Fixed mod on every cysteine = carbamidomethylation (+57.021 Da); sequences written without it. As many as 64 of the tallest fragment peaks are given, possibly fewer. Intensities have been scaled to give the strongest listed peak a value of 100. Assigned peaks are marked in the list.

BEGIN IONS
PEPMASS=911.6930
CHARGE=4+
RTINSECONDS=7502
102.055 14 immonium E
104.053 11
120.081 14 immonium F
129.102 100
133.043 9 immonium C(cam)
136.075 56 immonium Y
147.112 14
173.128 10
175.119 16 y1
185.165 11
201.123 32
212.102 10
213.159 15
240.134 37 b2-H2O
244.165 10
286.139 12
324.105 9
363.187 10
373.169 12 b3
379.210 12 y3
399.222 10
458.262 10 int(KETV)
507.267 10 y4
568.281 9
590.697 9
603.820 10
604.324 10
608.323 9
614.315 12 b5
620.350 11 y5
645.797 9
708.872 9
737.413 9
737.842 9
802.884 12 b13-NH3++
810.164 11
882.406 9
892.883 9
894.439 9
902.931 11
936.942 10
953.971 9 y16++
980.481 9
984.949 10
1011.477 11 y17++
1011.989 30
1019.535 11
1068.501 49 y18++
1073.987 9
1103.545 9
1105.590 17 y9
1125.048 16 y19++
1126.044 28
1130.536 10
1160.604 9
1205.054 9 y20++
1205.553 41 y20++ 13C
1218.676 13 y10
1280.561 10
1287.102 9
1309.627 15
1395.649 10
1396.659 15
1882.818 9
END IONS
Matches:
1. KEDIQKETVYCLNDDDETEVLKEDIIQGFR via the M+1 peak (90%)
PTMs: only the fixed ones | Molecular formula: C156H248N40O58S | Bond coverage: 13 of 29 | Organism: Homo sapiens | Measured neutral mass: 3642.743 Da (M+1 peak)

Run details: organism=Homo sapiens. Sample details: method: strong cation exchange fractionation; extract: strong cation exchange peptide fraction; fraction: SCX fraction 5. The peptides come from proteins digested with trypsin. These are HCD spectra.